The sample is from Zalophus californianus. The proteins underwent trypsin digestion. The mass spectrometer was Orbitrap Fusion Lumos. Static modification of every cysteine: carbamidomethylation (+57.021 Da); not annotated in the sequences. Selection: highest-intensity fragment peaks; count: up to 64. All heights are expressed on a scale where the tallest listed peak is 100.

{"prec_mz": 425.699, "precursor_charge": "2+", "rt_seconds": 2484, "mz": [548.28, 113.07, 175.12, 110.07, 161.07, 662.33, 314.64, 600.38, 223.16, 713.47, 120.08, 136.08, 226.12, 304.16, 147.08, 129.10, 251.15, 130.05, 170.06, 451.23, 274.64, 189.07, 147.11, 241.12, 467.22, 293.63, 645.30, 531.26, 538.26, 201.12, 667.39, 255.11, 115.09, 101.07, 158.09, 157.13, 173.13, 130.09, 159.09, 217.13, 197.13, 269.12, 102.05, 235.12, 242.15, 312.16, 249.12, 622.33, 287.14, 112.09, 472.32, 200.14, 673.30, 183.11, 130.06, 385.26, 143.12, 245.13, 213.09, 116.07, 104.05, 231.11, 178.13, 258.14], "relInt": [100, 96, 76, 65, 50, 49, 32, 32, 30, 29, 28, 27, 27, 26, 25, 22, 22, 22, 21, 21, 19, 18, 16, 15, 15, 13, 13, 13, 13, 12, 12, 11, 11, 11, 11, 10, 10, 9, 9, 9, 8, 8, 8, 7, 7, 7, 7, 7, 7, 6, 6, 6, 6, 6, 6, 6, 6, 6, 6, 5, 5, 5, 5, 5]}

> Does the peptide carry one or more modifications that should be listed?
Nope.

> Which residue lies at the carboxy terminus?
The residue is arginine (R).

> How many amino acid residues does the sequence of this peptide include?
It has 7 residues.

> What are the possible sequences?
GMNPFER - 99%

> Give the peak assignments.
[(102.05, "Imm-E"), (104.05, "Imm-M"), (112.09, "Imm-R-NH3"), (120.08, "Imm-F"), (158.09, "y1-NH3"), (161.07, "a2"), (175.12, "y1"), (189.07, "b2"), (274.64, "y4^2"), (287.14, "y2-NH3"), (304.16, "y2"), (451.23, "y3"), (531.26, "y4-NH3"), (548.28, "y4"), (645.30, "y5-NH3"), (662.33, "y5")]

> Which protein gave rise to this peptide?
Glutamate receptor (GRID2, A0A6J2DJ09), residues 695 to 701.